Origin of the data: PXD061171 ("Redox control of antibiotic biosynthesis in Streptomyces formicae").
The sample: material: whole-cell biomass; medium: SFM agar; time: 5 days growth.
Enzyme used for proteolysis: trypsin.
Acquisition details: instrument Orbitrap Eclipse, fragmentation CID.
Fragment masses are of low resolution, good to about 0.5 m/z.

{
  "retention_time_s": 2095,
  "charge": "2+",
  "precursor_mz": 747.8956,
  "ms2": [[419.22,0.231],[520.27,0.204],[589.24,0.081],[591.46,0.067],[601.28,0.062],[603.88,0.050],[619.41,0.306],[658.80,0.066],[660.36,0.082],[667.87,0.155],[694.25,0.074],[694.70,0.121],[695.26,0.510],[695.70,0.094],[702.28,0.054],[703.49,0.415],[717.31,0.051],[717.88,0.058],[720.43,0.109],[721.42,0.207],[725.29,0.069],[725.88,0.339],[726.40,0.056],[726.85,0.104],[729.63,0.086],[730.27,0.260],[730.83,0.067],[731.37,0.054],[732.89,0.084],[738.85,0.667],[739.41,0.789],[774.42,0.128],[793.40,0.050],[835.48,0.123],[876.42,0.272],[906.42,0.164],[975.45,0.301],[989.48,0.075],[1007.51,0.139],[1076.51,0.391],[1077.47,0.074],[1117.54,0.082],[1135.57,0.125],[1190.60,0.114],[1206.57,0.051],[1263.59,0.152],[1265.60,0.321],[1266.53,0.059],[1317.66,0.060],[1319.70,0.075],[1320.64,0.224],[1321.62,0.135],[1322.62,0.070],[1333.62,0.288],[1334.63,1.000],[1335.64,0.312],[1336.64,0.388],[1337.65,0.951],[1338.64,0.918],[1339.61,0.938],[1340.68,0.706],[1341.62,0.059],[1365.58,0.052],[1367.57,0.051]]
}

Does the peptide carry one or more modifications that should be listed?
Yes - a TMTpro tag on the N-terminus.

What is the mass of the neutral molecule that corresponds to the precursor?
Taking the proton mass 1.00728 off the m/z and then multiplying by 2 gives 1493.777 Da.

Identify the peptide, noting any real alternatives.
[+304.2071]-NTVESATQQGR, 99%

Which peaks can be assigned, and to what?
589.24 -> y5; 660.36 -> y6; 876.42 -> y8; 975.45 -> y9; 1076.51 -> y10; 419.22 -> b1; 520.27 -> b2; 619.41 -> b3; 835.48 -> b5; 906.42 -> b6; 1007.51 -> b7; 1135.57 -> b8; 1263.59 -> b9; 1320.64 -> b10; 601.28 -> b3-18; 989.48 -> b7-18; 1117.54 -> b8-18; 591.46 -> a3; 720.43 -> a4; 730.27 -> y7-17 or b4-18; 738.85 -> p-18^2+; 1077.47 -> y10 isotope; 1321.62 -> b10 isotope

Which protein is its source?
Uncharacterized protein (KY5_2520, A0A291Q7L0), residues 44 to 54.

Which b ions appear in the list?
b1, b2, b3, b5, b6, b7, b8, b9 and b10.

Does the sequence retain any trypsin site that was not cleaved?
Zero missed sites.